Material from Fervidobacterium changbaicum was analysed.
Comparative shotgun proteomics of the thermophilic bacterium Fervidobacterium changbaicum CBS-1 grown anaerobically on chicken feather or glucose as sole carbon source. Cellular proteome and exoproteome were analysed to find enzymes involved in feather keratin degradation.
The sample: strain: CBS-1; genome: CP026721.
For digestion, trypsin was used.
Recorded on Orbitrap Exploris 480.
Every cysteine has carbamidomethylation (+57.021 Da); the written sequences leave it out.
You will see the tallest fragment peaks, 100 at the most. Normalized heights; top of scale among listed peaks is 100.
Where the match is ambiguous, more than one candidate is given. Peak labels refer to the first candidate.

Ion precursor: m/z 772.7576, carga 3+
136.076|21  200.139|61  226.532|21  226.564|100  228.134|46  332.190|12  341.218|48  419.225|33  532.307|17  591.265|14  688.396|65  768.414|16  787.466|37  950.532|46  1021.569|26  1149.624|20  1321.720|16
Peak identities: 332.190 (y4), 419.225 (y5 +S), 532.307 (y6 +L), 688.396 (y8 +GV), 787.466 (y9 +V), 950.532 (y10 +Y), 1021.569 (y11 +A), 1149.624 (y12 +Q), 1321.720 (y14 +TA), 228.134 (b2 +NL), 341.218 (b3 +I), 768.414 (b7), 200.139 (a2), 136.076 (Y immonium)
Assignment: NLILENANITAQAYVGVLSGGAK (0.99)
Monoisotopic mass: 2315.2485 Da; Error: +1.1 ppm; Explained intensity: 77%; Cleavages seen: 12 of 22; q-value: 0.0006; From protein: GLUG domain-containing protein (CBS1_07545, A0ABX5QT97); Protein positions: 512-534; Protein's organism: Fervidobacterium changbaicum; Measured neutral mass: 2315.251 Da; Residues whose order the peaks leave open: N1-L2, L4-A7, N8-I9, T10-A11, G16-V17, G20-K23